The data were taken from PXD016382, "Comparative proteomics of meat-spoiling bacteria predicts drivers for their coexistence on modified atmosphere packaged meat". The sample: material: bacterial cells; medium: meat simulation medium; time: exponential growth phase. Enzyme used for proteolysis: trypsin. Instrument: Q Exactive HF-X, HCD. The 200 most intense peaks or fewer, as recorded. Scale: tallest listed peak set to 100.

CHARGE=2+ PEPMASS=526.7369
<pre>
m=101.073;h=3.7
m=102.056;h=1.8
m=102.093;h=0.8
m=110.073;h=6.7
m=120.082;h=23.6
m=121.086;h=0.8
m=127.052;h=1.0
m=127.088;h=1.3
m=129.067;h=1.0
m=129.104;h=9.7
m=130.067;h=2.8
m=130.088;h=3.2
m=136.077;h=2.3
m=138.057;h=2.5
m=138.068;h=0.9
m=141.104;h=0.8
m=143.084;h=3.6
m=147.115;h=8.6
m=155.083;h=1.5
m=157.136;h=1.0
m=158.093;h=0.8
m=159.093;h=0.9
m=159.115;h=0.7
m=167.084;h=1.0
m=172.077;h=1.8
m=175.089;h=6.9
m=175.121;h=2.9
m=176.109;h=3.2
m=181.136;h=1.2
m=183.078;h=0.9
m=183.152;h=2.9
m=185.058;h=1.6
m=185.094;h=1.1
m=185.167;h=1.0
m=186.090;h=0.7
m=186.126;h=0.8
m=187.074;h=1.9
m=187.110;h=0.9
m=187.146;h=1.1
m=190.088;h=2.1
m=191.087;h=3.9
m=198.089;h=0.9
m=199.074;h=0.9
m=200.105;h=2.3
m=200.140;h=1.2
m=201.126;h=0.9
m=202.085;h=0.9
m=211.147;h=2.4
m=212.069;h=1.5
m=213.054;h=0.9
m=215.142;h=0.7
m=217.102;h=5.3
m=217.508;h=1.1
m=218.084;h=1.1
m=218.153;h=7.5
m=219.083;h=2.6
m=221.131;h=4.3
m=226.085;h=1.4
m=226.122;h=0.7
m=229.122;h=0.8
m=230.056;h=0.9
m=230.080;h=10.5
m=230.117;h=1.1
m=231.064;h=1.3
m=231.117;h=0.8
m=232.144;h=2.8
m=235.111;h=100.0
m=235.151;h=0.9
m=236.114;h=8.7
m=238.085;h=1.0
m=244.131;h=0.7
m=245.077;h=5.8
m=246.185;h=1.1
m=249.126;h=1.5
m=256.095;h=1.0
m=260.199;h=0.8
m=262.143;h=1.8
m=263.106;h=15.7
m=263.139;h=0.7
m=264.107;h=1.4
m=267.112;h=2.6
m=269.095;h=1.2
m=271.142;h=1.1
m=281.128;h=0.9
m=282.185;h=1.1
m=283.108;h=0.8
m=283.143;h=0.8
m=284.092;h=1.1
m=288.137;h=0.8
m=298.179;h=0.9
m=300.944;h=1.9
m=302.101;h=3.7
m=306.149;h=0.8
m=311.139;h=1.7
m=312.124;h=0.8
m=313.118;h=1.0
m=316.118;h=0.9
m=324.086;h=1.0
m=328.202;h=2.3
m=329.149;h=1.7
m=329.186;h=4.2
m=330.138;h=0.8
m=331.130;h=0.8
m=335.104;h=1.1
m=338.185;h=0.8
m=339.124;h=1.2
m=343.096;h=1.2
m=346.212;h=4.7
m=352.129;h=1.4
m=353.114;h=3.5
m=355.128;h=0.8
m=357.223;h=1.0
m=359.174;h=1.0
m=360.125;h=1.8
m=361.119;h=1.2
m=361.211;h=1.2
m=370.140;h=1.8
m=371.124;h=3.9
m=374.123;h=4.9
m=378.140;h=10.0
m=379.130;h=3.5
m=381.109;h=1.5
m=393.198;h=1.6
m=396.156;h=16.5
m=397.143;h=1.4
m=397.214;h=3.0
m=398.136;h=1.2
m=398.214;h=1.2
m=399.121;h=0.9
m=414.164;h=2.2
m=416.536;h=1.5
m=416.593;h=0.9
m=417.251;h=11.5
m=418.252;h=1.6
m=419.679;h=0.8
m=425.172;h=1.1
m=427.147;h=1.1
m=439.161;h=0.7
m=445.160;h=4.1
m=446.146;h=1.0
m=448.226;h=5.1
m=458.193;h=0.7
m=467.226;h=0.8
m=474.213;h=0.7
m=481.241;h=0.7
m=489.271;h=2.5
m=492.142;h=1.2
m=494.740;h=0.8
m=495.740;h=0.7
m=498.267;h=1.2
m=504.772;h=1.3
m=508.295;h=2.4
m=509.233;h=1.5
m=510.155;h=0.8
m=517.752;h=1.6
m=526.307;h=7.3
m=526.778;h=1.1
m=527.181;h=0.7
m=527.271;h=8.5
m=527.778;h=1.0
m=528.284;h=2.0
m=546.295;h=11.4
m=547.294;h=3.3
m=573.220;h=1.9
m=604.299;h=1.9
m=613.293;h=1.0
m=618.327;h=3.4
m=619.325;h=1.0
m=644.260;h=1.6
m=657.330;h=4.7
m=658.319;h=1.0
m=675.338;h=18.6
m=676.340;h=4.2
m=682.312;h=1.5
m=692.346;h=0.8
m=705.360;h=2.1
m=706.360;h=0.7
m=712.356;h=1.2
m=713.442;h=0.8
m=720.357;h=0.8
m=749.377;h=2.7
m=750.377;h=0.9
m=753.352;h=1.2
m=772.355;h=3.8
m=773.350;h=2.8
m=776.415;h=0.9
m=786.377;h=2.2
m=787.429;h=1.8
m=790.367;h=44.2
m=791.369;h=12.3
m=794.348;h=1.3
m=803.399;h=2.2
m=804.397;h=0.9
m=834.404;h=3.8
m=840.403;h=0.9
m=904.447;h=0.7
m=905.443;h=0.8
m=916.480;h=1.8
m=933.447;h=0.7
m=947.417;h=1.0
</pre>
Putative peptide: DFDEEAQAK
Confidence: 0.99
Runners-up: n/a
Modified residues: none; Molecular formula: C44H65N11O19; Theoretical neutral mass: 1051.4458 Da; Precursor mass error: +12.7 ppm; Explained intensity: 52%; Bonds covered: 7 of 8; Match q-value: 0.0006; Precursor neutral mass: 1051.459 Da
Peaks accounted for:
101.07	immonium Q
102.06	immonium E
120.08	immonium F
121.09	immonium F M+1
129.10	y1-H2O
130.09	y1-NH3
147.12	y1
200.11	int(AQ)
200.14	y2-H2O
201.13	y2-NH3
218.15	y2
235.11	a2
236.11	a2 M+1
263.11	b2
264.11	b2 M+1
271.14	int(AQA)
311.14	int(EAQ-H2O)
328.20	y3-H2O
329.15	int(EAQ)
329.19	y3-NH3
346.21	y3
360.13	b3-H2O
374.12	int(DEE)
417.25	y4
418.25	y4 M+1
445.16	int(DEEA)
458.19	int(EEAQ)
546.30	y5
547.29	y5 M+1
657.33	y6-H2O
675.34	y6
676.34	y6 M+1
772.36	y7-H2O
790.37	y7
791.37	y7 M+1